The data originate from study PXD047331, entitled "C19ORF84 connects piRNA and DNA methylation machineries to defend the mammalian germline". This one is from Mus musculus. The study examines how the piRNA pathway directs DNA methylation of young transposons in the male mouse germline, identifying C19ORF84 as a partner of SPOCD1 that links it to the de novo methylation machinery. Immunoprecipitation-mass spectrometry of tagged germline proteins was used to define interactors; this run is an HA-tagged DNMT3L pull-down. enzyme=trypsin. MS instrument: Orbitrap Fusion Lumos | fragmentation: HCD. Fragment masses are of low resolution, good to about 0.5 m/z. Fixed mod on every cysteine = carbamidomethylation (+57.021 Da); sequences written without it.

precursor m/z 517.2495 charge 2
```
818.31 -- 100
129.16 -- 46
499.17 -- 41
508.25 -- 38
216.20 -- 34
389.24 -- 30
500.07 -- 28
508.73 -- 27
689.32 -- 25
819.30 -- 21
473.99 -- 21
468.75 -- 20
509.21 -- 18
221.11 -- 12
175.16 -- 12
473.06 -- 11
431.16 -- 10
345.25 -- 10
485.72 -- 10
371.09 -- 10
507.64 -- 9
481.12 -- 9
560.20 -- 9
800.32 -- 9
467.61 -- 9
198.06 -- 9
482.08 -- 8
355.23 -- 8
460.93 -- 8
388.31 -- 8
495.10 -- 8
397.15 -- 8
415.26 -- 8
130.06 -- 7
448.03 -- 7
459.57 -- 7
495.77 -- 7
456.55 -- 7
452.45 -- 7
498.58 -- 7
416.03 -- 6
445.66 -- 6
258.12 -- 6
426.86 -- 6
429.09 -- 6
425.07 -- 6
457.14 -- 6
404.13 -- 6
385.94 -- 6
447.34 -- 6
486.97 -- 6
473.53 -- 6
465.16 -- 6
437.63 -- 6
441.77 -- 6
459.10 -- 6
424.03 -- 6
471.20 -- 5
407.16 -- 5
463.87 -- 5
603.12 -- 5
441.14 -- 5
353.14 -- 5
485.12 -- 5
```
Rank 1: SKEEEQQR, probability 98%
Calculated monoisotopic mass: 1032.4836 Da | Precursor mass error: +0.8 ppm | Share of listed intensity explained: 37% | Cleavages seen: 5 of 7 | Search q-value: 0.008 | Observed mass: 1032.484 Da | Order taken from the database: S1-K2
Peak assignments:
175.16 → y1
198.06 → b2-H2O
216.20 → b2
345.25 → b3 or y5^2
431.16 → y3
457.14 → b4-NH3
473.99 → y7^2 or b4
508.25 → p-H2O^2
560.20 → y4
603.12 → b5
689.32 → y5
800.32 → y6-H2O
818.31 → y6
819.30 → y6 iso1